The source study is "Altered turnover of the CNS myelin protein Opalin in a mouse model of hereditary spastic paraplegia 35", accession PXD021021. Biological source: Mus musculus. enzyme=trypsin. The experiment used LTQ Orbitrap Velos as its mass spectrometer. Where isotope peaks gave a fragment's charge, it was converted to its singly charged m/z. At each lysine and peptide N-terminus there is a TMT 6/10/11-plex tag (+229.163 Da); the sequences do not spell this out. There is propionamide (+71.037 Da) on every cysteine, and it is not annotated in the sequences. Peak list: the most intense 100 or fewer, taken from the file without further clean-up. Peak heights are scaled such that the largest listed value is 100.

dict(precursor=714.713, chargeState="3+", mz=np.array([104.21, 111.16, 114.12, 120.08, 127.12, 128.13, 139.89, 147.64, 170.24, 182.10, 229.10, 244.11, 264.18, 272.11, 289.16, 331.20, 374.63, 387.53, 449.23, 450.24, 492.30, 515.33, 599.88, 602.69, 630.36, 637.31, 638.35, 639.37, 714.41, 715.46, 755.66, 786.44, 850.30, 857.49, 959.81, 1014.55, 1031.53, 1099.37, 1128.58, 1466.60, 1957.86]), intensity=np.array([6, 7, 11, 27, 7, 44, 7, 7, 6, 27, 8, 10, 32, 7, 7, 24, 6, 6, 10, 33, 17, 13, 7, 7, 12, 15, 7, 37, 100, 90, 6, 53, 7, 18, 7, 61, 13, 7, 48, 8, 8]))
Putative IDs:
  YVFFLDPCNLDLINR (confidence 99%)
Chemical formula: C97[13C]4H153N22[15N]O26S; Monoisotopic mass: 2141.1182 Da; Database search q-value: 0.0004; Species: Mus musculus; Order not shown by the fragments: Y1-V2, L5-D6, N9-L10, N14-R15
Peak assignments: y2 (289.16); y4 (515.33); y5 (630.36); y7 (857.49); y8 (1031.53); y9 (1128.58); b2 (492.30); b3 (639.37); b4 (786.44); b6 (1014.55); immonium F (120.08); tag reporter (127.12); tag reporter (128.13)